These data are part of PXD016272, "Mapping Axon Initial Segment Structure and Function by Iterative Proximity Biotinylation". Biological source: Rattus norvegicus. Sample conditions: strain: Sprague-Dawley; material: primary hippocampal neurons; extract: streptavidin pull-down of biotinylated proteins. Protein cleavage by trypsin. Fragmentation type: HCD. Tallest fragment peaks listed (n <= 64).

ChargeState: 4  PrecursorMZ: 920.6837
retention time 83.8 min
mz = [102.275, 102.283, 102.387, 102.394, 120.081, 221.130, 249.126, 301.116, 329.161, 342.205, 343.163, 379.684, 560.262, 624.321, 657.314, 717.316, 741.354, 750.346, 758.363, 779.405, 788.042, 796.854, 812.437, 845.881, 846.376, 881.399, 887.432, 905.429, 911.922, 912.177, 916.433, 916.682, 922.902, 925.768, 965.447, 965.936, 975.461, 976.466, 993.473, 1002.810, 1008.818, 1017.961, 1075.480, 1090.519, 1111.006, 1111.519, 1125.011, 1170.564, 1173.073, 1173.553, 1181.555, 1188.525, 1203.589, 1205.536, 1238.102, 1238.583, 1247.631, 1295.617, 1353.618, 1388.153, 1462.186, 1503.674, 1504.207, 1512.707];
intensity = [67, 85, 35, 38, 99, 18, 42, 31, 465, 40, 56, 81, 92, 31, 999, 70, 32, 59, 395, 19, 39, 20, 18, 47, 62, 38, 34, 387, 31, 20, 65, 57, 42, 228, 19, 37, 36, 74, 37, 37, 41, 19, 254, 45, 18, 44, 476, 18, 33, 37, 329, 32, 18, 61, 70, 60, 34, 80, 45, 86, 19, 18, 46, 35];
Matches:
  MSFASNLNHYGMTHVASVSDVLLDNAFTPPC(+57.02)QR [90%]
Modifications: carbamidomethylation on C31
Calculated mass: 3678.7018 Da
Share of listed intensity explained: 84%
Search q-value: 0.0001
From protein: Acetyl-CoA carboxylase 1 (Acaca, P11497)
Location: 1199-1231
Species: Rattus norvegicus
Order taken from the database: M1-V15, S17-S19, P30-R33
Assigned peaks: 657.314 (y5), 1125.011 (b21++), 329.161 (y5++), 758.363 (y6), 905.429 (y7), 1181.555 (b22++), 1075.480 (b20++), 925.768 (b26+++), 120.081 (imm F), 560.262 (y4), 1388.153 (b26++), 379.684 (y6++), 1295.617 (b24++), 976.466 (y8), 717.316 (b20+++), 1238.102 (b23++), 916.433 (precursor-NH3++++), 846.376 (b15++ 13C), 1205.536 (y10), 750.346 (b21+++), 916.682 (precursor-NH3++++ 13C), 343.163 (LDN internal), 845.881 (b15++), 1090.519 (y9), 249.126 (FT internal), 342.205 (LLD internal), 788.042 (b22+++), 881.399 (b16++), 965.936 (b18-NH3++), 1512.707 (y27-H2O++), 887.432 (y7-H2O), 1188.525 (y10-NH3), 301.116 (DNA internal), 1017.961 (b19++), 965.447 (b18-H2O++), 1503.674 (b28-NH3++), 221.130 (FT-CO internal)